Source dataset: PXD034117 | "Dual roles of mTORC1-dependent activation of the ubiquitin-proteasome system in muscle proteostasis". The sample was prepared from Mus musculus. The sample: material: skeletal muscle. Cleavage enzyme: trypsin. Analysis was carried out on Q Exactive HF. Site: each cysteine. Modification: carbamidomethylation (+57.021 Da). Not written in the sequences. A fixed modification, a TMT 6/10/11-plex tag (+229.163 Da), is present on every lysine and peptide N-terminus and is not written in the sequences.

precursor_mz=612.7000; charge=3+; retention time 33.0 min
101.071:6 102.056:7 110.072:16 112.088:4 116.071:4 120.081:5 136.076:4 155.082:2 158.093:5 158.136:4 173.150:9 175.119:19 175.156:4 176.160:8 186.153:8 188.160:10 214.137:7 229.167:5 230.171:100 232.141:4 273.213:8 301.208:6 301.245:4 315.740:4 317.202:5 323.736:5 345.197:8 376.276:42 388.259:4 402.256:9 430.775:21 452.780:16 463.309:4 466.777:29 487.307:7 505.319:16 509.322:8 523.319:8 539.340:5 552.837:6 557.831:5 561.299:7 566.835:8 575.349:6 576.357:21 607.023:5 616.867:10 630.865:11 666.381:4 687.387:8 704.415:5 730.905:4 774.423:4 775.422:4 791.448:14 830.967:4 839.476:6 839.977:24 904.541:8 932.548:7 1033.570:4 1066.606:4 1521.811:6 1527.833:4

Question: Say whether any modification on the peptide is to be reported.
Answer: None to report.

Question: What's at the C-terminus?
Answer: Lysine, symbol K.

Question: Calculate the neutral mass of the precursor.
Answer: It is 1835.078 Da, since (m/z − 1.00728) × 3 gives that value.

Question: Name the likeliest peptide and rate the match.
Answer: {"SKEELSQAEK": "90%"}

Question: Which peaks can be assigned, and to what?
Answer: 230.171 (tag ion), 376.276 (y1), 466.777 (b4^2+), 576.357 (y3), 505.319 (y2), 791.448 (y5), 630.865 (b7^2+), 402.256 (b3^2+), 566.835 (b6^2+), 687.387 (y4-NH3), 523.319 (b5^2+), 904.541 (y6), 345.197 (y7^3+), 932.548 (b4), 102.056 (imm(E)), 487.307 (y2-H2O), 101.071 (imm(Q)), 704.415 (y4), 607.023 (p-NH3^3+), 557.831 (b6-H2O^2+), 317.202 (b1), 666.381 (b8^2+), 1033.570 (y7), 730.905 (b9^2+), 774.423 (y5-NH3)